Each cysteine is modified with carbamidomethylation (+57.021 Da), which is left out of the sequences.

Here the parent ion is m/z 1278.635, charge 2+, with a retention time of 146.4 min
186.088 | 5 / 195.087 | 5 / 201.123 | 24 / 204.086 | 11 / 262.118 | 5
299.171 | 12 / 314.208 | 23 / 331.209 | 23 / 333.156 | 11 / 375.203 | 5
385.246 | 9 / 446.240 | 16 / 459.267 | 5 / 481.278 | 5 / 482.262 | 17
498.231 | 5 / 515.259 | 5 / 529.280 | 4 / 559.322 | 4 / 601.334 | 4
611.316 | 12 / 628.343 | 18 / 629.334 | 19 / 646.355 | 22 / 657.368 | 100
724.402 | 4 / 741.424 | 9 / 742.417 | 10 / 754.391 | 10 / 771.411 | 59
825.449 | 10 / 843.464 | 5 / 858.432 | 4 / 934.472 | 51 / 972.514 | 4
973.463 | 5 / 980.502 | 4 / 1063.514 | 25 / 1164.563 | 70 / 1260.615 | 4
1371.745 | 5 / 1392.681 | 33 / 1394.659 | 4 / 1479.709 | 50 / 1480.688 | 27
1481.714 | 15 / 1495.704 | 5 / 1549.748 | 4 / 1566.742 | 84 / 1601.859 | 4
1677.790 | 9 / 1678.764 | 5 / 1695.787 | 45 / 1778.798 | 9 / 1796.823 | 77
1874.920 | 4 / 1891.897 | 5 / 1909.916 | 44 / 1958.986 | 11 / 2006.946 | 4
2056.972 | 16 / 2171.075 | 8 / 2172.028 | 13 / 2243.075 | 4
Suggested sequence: TVLANFLTESSDITEYNPTQGVR with an M+1 precursor - highly likely, 90%
Monoisotopic mass: 2554.2551 Da; Matched intensity: 82%; Bond coverage: 17 of 22; Protein match: Intraflagellar transport protein 22 homolog (Ift22, Q9DAI2); Taxon: Mus musculus; Measured neutral mass: 2555.255 Da (M+1 peak); Order taken from the database: T1-V2, D12-I13, P18-T19, G21-R23
Interpreted peaks:
657.37: y6
1566.74: y14
1796.82: y16
1164.56: y10
771.41: y7
934.47: y8
1479.71: y13
1695.79: y15
1909.92: y17
1392.68: y12
1063.51: y9
201.12: b2
331.21: y3
314.21: b3
646.36: b6
629.33: b6-NH3
628.34: b6-H2O
482.26: b5-NH3
446.24: internal LANF
2056.97: y18
299.17: internal LAN
333.16: internal ANF
754.39: y7-NH3
742.42: b7-NH3
741.42: b7-H2O
385.25: b4
262.12: internal NF
1891.90: y17-H2O
375.20: internal NFL
481.28: b5-H2O
1678.76: y15-NH3
459.27: y4
843.46: b8-NH3
186.09: internal AN
1260.62: b12-H2O

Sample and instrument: Species: Mus musculus. Recorded for this sample: material: whole brain; genotype: microglia-specific Grb2 knockout (Cx3cr1-Cre Grb2 fl/fl); health: hydrocephalus. Protease used: trypsin. Instrument and fragmentation method: Q Exactive Plus, HCD.